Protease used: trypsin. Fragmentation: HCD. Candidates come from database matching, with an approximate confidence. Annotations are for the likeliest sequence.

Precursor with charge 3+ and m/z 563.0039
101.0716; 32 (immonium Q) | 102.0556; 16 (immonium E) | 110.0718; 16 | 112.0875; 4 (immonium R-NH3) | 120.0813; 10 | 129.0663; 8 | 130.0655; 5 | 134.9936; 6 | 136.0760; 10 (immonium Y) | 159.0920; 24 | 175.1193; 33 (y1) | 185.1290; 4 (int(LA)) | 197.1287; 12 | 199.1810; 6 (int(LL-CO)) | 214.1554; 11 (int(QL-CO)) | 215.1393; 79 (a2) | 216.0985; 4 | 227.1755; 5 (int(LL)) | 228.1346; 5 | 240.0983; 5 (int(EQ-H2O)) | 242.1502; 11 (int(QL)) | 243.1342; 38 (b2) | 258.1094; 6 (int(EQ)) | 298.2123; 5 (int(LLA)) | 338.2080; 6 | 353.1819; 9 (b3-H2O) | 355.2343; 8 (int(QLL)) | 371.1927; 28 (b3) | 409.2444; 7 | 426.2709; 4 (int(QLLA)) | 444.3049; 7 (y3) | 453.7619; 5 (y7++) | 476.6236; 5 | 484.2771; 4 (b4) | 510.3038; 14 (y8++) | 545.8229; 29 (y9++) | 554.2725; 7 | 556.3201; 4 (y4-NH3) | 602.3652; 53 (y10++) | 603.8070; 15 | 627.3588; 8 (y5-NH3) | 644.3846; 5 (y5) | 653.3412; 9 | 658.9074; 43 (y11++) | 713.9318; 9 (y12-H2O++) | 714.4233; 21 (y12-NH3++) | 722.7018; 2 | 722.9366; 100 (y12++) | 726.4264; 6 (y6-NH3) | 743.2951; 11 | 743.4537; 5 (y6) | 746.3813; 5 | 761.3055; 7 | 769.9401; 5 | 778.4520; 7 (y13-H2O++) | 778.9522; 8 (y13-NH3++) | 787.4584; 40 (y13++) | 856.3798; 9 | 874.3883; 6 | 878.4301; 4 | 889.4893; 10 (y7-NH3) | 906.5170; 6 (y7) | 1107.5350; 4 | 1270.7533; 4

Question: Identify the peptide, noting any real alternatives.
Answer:
#1 LEQLLALYVAEIRR [0.99]

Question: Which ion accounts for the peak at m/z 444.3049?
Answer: The peak at m/z 444.3049 is the ion y3, which here means the last 3 residues (IRR), charge 1+.

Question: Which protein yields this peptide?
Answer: Death domain-associated protein 6 (DAXX, Q9UER7), residues 191 to 204.